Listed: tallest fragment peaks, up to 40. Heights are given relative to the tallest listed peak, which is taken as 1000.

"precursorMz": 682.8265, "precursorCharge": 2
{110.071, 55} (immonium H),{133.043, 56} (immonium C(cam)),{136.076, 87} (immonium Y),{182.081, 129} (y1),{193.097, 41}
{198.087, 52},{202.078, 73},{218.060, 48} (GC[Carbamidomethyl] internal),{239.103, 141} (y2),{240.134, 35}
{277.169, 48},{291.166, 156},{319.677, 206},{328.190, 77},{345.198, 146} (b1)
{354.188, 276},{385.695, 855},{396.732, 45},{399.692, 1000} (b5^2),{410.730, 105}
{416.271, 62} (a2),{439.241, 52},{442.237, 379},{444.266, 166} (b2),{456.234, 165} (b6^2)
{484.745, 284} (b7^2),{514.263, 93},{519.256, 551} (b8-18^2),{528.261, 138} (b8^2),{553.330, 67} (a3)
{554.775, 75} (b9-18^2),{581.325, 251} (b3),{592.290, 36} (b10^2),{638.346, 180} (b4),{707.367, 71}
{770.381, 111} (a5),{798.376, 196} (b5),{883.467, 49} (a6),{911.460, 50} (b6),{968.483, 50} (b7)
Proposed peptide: [TMT6plex]-DVHGC[Carbamidomethyl]IGSAGY - secure
Calculated mass: 1363.6393 Da
Mass error: -0.7 ppm
Matched intensity: 61%
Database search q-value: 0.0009
Precursor neutral mass: 1363.638 Da
Residues whose order the peaks leave open: none

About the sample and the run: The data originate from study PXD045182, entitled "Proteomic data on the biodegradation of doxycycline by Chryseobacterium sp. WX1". Derived from Chryseobacterium sp. P567. Conditions of this sample: strain: WX1; material: cells; time: 24 h; medium: doxycycline degradation medium. Peptides were produced with trypsin as the protease. The spectra come from Orbitrap Exploris 480, and fragmentation was by HCD.